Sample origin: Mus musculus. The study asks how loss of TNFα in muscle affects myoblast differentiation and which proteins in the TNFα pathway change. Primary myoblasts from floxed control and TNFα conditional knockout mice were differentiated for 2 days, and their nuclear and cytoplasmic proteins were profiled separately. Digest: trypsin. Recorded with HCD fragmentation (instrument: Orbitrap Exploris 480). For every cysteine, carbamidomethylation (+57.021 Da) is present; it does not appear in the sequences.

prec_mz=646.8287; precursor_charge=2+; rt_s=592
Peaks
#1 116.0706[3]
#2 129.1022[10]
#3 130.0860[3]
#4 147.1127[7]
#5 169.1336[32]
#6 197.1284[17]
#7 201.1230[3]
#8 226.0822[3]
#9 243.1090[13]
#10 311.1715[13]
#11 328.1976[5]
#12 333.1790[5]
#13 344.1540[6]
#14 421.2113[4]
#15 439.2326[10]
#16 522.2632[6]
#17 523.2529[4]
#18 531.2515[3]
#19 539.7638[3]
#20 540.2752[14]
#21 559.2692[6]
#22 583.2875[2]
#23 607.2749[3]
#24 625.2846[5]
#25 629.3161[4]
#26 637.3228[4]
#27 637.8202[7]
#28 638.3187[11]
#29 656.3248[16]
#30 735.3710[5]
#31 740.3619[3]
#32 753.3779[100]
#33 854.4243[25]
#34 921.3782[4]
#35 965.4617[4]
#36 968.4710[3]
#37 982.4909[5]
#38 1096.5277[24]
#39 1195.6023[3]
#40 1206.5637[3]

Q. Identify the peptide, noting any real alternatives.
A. PVNQTPPPEGEK
P(correct): 99%

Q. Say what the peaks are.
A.
129.1022	y_1-H2O
130.0860	y_1-NH3
147.1127	y_1
169.1336	a_2
197.1284	b_2
243.1090	int(NQ)
311.1715	b_3
333.1790	y_3
344.1540	int(NQT)
421.2113	b_4-H2O
439.2326	b_4
522.2632	b_5-H2O
523.2529	b_5-NH3
539.7638	y_10-H2O++
540.2752	b_5
559.2692	y_5
607.2749	int(PPPEGE)
637.3228	b_6
637.8202	precursor-H2O++
638.3187	precursor-NH3++
656.3248	y_6
735.3710	y_7-H2O
753.3779	y_7
854.4243	y_8
965.4617	y_9-NH3
982.4909	y_9
1096.5277	y_10
1195.6023	y_11

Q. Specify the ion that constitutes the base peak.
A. The identity of the m/z 753.3779 peak is y_7: the last 7 residues (PPPEGEK), charge 1+.

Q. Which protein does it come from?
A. Tumor necrosis factor receptor superfamily member 16 (Ngfr, Q9Z0W1), residues 292 to 303.

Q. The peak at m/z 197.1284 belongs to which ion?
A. That's b_2 at m/z 197.1284, in other words the first 2 residues (PV), charge 1+.